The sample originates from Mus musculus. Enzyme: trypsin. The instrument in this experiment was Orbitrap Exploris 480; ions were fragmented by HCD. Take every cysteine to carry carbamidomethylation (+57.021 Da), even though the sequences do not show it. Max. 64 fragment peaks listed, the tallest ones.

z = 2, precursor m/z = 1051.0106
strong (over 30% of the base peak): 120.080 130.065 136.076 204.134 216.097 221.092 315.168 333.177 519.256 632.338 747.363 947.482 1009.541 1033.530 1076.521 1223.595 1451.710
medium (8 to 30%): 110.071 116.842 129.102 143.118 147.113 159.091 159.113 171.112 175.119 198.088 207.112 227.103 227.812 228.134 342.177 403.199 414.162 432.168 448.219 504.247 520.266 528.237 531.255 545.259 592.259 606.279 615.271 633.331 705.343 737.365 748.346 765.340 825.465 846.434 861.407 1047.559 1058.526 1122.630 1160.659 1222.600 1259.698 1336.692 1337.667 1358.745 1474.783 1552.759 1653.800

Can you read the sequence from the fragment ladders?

The neutral mass is 2100.007 Da for the 2+ precursor at m/z 1051.0106.

y ladder, starting at 19.018 for water plus a proton, read from the C-terminus:
y1 147.113: +128.095 = K
y2 204.134: +57.021 = G
y3 333.177: +129.043 = E
y4 519.256: +186.079 = W
y5 632.338: +113.082 = L/I
y6 747.363: +115.025 = D
y7 846.434: +99.071 = V
y8 947.482: +101.048 = T
y9 1076.521: +129.039 = a gap consistent with E
y10 1223.595: +147.074 = F
y12 1451.710: +228.115 = tentatively D + L/I, or E + V, order unknown
y13 1552.759: +101.049 = T
y14 1653.800: +101.041 = T
Delta (MH+ - last y): 447.21 = a gap that this step does not resolve

Reading the b ions from the N-terminus, with a proton (1.007) as the start:
b2 221.092: +220.085 = tentatively G + Y, order unknown
b4 448.219: +227.127 = tentatively A + R, or L/I + N, or Q + V, order unknown
b ion 765.340: +317.121 = tentatively M + W, order unknown

The complement of y 1451.710 lies 115.03 from b 765.340: D
The complement of y 1223.595 lies 113.09 from b 765.340: L/I

Combined: {220.085}{227.127}TTDLF{129.039}TVDLWEGK. These steps give only the mass of each gap. I and L are not distinguished.

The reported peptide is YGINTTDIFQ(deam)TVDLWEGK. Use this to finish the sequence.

220.085 = YG (calculated 220.085)
227.127 = IN (calculated 227.127)
129.039 = Q(deam) (calculated 129.043)
The peptide's calculated mass is 2100.005 Da.

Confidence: very high, 99%
Marked peaks: 120.080 is immonium F, 129.102 is y1-H2O, 136.076 is immonium Y, 143.118 is GI-CO internal, 147.113 is y1, 159.091 is immonium W, 171.112 is GI internal, 198.088 is NT-H2O internal, 204.134 is y2, 216.097 is NT internal, 221.092 is b2, 228.134 is IN internal, 315.168 is y3-H2O, 333.177 is y3, 448.219 is b4, 519.256 is y4, 531.255 is b5-H2O, 632.338 is y5, 747.363 is y6, 765.340 is b7, 846.434 is y7, 947.482 is y8, 1076.521 is y9, 1223.595 is y10, 1451.710 is y12, 1552.759 is y13, 1653.800 is y14